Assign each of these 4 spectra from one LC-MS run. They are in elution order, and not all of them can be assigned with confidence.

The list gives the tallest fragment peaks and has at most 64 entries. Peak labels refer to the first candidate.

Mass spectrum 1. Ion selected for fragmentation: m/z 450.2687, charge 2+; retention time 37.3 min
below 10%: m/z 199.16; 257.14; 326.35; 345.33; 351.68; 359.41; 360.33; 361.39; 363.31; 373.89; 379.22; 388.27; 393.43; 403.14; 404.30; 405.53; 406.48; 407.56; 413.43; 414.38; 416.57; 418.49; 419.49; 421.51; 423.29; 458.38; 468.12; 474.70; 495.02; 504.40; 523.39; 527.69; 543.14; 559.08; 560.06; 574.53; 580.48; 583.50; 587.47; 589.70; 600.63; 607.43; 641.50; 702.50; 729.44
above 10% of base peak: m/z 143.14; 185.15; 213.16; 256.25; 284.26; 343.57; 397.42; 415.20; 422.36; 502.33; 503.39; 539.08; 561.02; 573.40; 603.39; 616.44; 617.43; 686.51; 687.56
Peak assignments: {"185.15": "a2", "213.16": "b2", "326.35": "b3", "359.41": "y3", "397.42": "b4", "503.39": "y5", "504.40": "y5 iso1", "523.39": "b6-18"}
Top candidate: IVLASGSPR - 85%
PTMs: none; Calculated mass: 898.5236 Da; Precursor error: -0.9 ppm

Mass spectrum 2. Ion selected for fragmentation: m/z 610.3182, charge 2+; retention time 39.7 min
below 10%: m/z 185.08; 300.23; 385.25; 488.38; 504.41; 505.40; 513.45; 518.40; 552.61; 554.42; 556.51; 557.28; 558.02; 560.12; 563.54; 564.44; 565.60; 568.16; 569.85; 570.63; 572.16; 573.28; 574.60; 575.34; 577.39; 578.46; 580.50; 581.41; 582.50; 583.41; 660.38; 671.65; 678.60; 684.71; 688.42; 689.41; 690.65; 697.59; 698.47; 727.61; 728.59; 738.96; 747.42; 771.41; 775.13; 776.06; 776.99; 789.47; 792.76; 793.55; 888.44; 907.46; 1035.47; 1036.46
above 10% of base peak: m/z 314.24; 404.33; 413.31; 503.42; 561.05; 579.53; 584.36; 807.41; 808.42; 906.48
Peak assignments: {"185.08": "b2", "314.24": "b3", "385.25": "a4", "404.33": "y7^2", "413.31": "b4", "771.41": "b7", "789.47": "y7-18", "807.41": "y7", "808.42": "y7 iso1", "888.44": "y8-18", "906.48": "y8", "907.46": "y8 iso1", "1035.47": "y9", "1036.46": "y9 iso1"}
Top candidate: IAEVPFNSTNK - 75%

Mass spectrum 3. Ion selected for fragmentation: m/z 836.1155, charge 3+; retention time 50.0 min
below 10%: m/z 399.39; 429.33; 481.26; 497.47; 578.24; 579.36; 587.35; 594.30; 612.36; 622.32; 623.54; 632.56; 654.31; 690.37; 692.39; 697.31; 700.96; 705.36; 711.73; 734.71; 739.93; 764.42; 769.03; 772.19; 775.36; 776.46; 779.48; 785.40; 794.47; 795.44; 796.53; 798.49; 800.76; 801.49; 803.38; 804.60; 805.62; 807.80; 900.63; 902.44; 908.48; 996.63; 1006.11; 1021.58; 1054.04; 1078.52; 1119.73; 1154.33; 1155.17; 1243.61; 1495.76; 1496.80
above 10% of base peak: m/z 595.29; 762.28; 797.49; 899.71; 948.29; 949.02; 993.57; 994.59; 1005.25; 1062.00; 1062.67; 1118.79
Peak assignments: {"587.35": "y5", "594.30": "b6-18 or y17-18^3", "595.29": "b6-17", "612.36": "b6", "692.39": "b7-17", "772.19": "y14^2", "779.48": "y7-18", "797.49": "y7", "798.49": "y7 iso1", "899.71": "y17^2", "948.29": "y18^2", "993.57": "y9", "994.59": "y9 iso1", "1005.25": "y19^2", "1062.00": "y20^2", "1118.79": "y21^2", "1154.33": "y22^2", "1495.76": "b15-18"}
Top candidate: QAAINNPPTGTEGYVPVPIKPNTK - 90%
PTMs: none; Calculated mass: 2505.3227 Da; Precursor error: +0.8 ppm

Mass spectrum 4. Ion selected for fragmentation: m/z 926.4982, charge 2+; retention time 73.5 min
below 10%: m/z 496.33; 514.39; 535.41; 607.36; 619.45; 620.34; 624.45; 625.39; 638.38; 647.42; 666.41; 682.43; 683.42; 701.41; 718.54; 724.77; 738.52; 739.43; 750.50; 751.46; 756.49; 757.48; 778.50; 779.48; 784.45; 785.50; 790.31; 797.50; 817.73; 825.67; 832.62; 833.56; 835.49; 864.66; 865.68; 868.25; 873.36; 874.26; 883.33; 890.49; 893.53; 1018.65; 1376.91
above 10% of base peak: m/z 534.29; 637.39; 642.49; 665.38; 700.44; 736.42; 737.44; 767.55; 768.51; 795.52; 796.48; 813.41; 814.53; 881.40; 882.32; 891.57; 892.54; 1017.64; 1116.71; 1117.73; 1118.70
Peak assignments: {"736.42": "y7", "737.44": "y7 iso1", "756.49": "y15^2", "832.62": "b9", "833.56": "b9 iso1", "835.49": "y8", "882.32": "b18^2", "1017.64": "b11", "1018.65": "b11 iso1", "1116.71": "b12", "1117.73": "b12 iso1", "1376.91": "b14"}
Top candidate: LAVGAIGHLANVPYASDLA - 85%
PTMs: none; Calculated mass: 1850.9890 Da; Precursor error: -3.9 ppm

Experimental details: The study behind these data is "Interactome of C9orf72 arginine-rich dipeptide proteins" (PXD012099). This sample is of Drosophila melanogaster origin. The sample: material: brain (adult neurons); genotype: elavGS-driven polyPR (90-100 repeats) with GSTAP tag; treatment: bait: polyPR; extract: tandem affinity purification (GSTAP). Protease for the digest: trypsin. Spectra from LTQ Orbitrap Velos, fragmentation method CID. Low-resolution MS/MS; allow 0.5 m/z on fragment masses.